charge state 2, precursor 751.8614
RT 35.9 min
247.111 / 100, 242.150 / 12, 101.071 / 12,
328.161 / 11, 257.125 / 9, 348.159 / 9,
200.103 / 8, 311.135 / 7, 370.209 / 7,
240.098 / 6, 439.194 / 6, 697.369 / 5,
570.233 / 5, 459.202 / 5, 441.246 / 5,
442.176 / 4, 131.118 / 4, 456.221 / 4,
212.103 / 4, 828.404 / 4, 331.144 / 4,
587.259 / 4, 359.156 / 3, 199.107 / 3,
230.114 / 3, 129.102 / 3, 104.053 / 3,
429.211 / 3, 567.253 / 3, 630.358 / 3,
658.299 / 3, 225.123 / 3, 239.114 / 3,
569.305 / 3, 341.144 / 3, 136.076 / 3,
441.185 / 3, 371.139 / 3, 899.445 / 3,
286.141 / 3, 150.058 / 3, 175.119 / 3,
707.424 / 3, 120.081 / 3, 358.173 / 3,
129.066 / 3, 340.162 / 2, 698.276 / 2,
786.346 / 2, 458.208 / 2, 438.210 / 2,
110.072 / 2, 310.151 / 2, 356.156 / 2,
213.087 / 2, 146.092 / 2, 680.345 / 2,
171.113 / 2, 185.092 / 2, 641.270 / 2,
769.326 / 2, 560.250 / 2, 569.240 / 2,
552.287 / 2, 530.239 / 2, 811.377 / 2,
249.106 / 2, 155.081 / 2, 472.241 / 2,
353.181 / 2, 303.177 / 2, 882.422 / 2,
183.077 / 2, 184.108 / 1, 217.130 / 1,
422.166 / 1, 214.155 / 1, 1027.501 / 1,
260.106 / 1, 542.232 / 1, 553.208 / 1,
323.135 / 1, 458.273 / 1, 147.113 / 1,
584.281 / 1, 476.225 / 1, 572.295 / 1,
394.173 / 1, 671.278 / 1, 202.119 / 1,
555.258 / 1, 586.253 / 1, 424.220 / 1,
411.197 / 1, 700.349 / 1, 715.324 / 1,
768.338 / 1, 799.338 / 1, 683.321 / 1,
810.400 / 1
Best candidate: IQQAQQMAQQTPM (prob. 0.99)
PTMs: none | Molecular formula: C61H103N19O21S2 | Monoisotopic mass: 1501.7017 Da | Mass error: +4.3 ppm | Intensity explained: 62% | Bond coverage: 11 of 12 | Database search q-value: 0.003 | Observed mass: 1501.708 Da | Peptide ends: one end was not made by the enzyme | Order not fixed by the main ion series: I1-Q2
Ion assignments: 150.06: y1, 247.11: y2, 348.16: y3, 242.15: b2, 370.21: b3, 441.25: b4, 569.31: b5, 697.37: b6, 828.40: b7, 899.45: b8, 1027.50: b9, 458.21: y4-H2O, 225.12: b2-NH3, 353.18: b3-NH3, 424.22: b4-NH3, 810.40: b7-H2O, 811.38: b7-NH3, 882.42: b8-NH3, 214.16: a2, 171.11: int. TP-CO, 199.11: int. TP, 200.10: int. QA, 202.12: int. QT-CO, 212.10: int. QT-H2O, 230.11: int. QT, 257.13: int. QQ, 260.11: int. QM, 328.16: int. QQA, 331.14: int. QMA, 340.16: int. QQT-H2O, 358.17: int. QQT, 429.21: int. AQQT, 456.22: int. QQAQ, 459.20: int. AQQM, 101.07: immonium Q, 104.05: immonium M

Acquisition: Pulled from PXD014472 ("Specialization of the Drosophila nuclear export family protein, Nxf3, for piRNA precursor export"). Derived from Drosophila melanogaster. Digestion: trypsin. Which instrument and fragmentation? Q Exactive HF and HCD.